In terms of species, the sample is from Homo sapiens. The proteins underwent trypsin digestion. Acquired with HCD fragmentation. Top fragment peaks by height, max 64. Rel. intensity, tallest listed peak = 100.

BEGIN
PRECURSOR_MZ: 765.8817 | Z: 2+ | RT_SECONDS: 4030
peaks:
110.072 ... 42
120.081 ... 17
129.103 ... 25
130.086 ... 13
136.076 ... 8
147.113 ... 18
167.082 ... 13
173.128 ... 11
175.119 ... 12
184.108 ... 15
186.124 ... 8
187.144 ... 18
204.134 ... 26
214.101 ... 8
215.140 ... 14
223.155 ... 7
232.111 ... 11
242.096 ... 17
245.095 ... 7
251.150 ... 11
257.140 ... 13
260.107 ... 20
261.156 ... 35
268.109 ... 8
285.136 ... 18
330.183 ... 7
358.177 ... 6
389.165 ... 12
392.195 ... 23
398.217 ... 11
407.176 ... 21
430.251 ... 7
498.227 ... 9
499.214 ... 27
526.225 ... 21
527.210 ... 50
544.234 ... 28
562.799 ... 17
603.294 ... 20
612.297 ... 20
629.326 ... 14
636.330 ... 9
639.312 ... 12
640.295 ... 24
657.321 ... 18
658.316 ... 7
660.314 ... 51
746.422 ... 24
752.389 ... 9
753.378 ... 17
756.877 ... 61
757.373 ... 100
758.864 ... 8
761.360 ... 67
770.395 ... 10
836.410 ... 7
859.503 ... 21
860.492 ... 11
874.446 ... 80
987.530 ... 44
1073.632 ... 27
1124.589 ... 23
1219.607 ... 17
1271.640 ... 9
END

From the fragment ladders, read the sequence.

The 2+ precursor ion, m/z 765.8817, has neutral mass 1529.749 Da.

y series, C-terminal end first, starting from the mass of water plus a proton (19.018):
y1 147.113: +128.095 = K
y2 204.134: +57.021 = G
y3 261.156: +57.022 = G
y4 392.195: +131.039 = M
y6 603.294: +211.099 = a gap, perhaps N + P
y7 660.314: +57.020 = G
y8 761.360: +101.046 = T
y9 874.446: +113.086 = L/I
y10 987.530: +113.084 = L/I
y11 1124.589: +137.059 = H
The whole peptide (MH+) lies 406.17 above the last y ion, matching a gap, left open

b fragments, read from the N-terminus, starting with one proton (1.007):
b2 260.107: +259.100 = a gap, perhaps C(+57.02) + V, or M + Q
b3 407.176: +147.069 = F
b4 544.234: +137.058 = H
b5 657.321: +113.087 = L/I
b6 770.395: +113.074 = L/I

Reading, N- to C-terminus: <gap 259.100>FHLLTG<gap 211.099>MGGK (unresolved stretches are given as masses). L is written for L/I.

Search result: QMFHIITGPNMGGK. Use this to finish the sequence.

QM weighs 259.099, for the gap of 259.100.
PN weighs 211.096, for the gap of 211.099.
The whole peptide comes to 1529.748 Da, against 1529.749 measured.

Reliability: very strong, 99%
Ions assigned:
757.373	precursor-NH3(2+)
874.446	y9
761.360	y8
756.877	precursor-H2O(2+)
660.314	y7
527.210	b4-NH3
987.530	y10
110.072	immonium H
261.156	y3
544.234	b4
204.134	y2
129.103	y1-H2O
640.295	b5-NH3
392.195	y4
1124.589	y11
407.176	b3
526.225	b4-H2O
260.107	b2
603.294	y6
285.136	int(FH)
147.113	y1
187.144	int(IT-CO)
657.321	b5
120.081	immonium F
753.378	b6-NH3
242.096	b2-H2O
562.799	y11(2+)
215.140	int(IT)
629.326	a5
257.140	int(FH-CO)
130.086	y1-NH3
389.165	b3-H2O
639.312	b5-H2O
398.217	int(FHI)
251.150	int(HI)
232.111	a2
770.395	b6
636.330	y12(2+)
752.389	b6-H2O
186.124	y2-H2O
223.155	int(HI-CO)